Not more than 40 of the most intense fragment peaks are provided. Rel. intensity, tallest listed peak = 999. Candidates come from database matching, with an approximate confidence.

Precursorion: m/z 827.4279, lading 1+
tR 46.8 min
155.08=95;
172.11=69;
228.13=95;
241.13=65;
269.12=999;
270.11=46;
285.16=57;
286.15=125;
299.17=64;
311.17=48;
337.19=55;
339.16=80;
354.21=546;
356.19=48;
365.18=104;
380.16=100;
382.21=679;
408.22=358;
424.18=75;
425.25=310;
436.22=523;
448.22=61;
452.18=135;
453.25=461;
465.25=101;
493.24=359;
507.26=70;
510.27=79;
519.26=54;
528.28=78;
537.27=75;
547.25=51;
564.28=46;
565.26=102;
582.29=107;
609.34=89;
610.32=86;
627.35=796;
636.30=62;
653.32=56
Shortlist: {"AEPGNLAGV": "very likely, 90%"}
Modifications: none
Chemical formula: C35H58N10O13
Theoretical neutral mass: 826.4185 Da
Bonds covered: 3 of 8
Protein's organism: Homo sapiens
Measured neutral mass: 826.421 Da
Order taken from the database: A1-E2, P3-L6, G8-V9
Annotation:
228.13: y(3)-H2O
452.18: b(5)-NH3
564.28: b(6)-H2O
565.26: b(6)-NH3
582.29: b(6)
610.32: y(7)-NH3
627.35: y(7)
636.30: b(7)-NH3
653.32: b(7)

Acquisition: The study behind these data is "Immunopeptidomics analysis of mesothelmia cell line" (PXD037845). Source organism: Homo sapiens. The workflow contained no protease digestion step. Acquired on Orbitrap Fusion.